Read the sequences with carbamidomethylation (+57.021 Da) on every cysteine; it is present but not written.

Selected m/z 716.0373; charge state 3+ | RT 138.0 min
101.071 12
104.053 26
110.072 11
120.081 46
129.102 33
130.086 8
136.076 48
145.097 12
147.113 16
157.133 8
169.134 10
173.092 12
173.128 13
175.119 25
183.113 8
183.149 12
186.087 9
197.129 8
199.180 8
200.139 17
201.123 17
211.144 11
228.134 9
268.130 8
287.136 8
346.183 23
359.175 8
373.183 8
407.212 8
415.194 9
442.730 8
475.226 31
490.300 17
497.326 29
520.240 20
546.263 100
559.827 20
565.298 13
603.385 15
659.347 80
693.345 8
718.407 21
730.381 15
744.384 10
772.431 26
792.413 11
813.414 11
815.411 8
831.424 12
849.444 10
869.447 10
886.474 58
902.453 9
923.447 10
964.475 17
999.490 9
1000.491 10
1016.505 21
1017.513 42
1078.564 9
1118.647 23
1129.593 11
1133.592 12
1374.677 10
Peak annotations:
Imm-M 104.053
Imm-F 120.081
int(TA-CO) 145.097
int(TA) 173.092
y(1) 175.119
int(PL-CO) 183.149
int(AN) 186.087
int(NL-CO) 200.139
int(PL) 211.144
int(NL) 228.134
b(2)-H2O 268.130
int(TAN) 287.136
y(3) 346.183
int(NLM) 359.175
b(7)-H2O++ 407.212
b(3)-H2O 415.194
b(8)-H2O++ 442.730
y(4) 475.226
b(4) 520.240
y(5) 546.263
b(10)++ 565.298
y(6) 659.347
b(6) 730.381
b(13)++ 744.384
y(7) 772.431
b(14)-NH3++ 792.413
b(7)-H2O 813.414
b(7) 831.424
y(8)-NH3 869.447
y(8) 886.474
b(8) 902.453
y(9)-NH3 1000.491
b(9) 1016.505
y(9) 1017.513
b(10) 1129.593
b(12) 1374.677
Proposed sequence: [+27.9949]-EKFSPLTANLMNLLAENGR
Certainty: 0.70
Lower-ranked matches: another sequence or form (prob. 0.30)
Measured neutral mass: 2145.090 Da

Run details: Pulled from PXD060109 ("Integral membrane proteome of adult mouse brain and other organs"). The sample comes from Mus musculus. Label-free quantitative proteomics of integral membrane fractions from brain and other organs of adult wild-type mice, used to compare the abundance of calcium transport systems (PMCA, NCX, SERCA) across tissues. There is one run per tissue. Recorded for this sample: genotype: wild type; material: skeletal muscle; extract: integral membrane fraction (carbonate-extracted); time: adult. Cleaved with trypsin.